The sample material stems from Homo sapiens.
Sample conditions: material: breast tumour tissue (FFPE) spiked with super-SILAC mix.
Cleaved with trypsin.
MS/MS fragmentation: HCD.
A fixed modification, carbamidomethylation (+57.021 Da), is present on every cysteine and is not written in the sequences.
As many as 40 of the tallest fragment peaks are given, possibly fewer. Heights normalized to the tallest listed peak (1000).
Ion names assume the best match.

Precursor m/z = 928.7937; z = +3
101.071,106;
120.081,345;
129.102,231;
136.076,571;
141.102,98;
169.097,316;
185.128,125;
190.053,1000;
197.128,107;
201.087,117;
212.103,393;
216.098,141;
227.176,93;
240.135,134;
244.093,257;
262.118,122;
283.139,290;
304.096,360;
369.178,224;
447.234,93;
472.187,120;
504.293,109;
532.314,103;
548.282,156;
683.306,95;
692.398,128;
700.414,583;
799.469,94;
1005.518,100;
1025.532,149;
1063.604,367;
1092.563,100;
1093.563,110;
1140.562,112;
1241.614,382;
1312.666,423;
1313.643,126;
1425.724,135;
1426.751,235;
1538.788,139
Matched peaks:
190.053 → b_1
136.076 → imm. Y
1312.666 → y_11
212.103 → NP internal
1241.614 → y_10
304.096 → b_2
120.081 → imm. F
169.097 → PA internal
283.139 → NPA internal
129.102 → y_1-H2O
369.178 → PAAE internal
548.282 → y_4
1025.532 → y_8
1425.724 → y_12
240.135 → PAA internal
185.128 → LA internal
262.118 → FN internal
472.187 → b_4
201.087 → AE internal
1140.562 → y_9
141.102 → PA-CO internal
447.234 → y_3
227.176 → IL internal
Leading candidate: (ac)-M(ox)NPAAEAEFNILLATDSYKVTHYK (90%)
Molecular formula: C125H190N30O40S; Monoisotopic mass: 2783.3476 Da; Share of listed intensity explained: 67%; Bond coverage: 10 of 23; Source protein: Nicotinamide phosphoribosyltransferase (NAMPT, P43490); Protein positions: 1-24; Organism: Homo sapiens; Precursor neutral mass: 2783.359 Da; Order not fixed by the main ion series: P3-A4, A5-L12, S17-V20, H22-K24